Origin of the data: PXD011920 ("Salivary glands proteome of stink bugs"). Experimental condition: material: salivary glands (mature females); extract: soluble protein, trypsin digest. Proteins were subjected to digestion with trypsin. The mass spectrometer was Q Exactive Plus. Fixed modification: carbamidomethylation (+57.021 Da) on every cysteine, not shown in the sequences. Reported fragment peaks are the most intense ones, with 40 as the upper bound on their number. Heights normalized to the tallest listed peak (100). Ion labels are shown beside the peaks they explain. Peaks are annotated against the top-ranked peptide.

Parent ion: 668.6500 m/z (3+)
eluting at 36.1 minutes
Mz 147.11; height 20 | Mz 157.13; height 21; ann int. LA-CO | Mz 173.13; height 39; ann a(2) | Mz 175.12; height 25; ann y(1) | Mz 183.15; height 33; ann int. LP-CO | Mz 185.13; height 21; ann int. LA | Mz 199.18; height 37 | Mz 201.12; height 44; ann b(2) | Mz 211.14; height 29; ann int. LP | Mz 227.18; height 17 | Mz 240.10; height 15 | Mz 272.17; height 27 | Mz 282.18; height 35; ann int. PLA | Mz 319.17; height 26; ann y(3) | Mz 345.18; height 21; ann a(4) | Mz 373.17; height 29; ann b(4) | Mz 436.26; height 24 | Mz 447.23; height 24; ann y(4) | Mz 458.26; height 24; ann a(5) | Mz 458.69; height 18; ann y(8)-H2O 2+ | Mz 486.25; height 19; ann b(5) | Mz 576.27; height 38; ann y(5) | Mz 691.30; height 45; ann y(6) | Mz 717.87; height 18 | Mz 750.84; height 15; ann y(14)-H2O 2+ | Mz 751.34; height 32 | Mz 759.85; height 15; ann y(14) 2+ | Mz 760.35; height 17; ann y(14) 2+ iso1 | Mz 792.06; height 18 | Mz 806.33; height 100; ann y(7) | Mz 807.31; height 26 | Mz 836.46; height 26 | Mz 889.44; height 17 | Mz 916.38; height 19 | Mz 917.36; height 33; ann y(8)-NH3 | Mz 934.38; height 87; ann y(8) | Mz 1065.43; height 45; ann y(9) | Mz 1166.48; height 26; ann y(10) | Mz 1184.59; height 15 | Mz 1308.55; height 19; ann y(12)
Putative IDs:
1. LSDGLPLAATMQDDEQSGR | confident, 99%
Modified residues: none | Elemental formula: C81H134N24O33S | Theoretical neutral mass: 2002.9266 Da | Matched intensity: 73% | Bonds covered: 13 of 18 | Measured neutral mass: 2002.928 Da | Residues the ladder does not order: L1-S2, D3-G4, P6-L7, S17-G18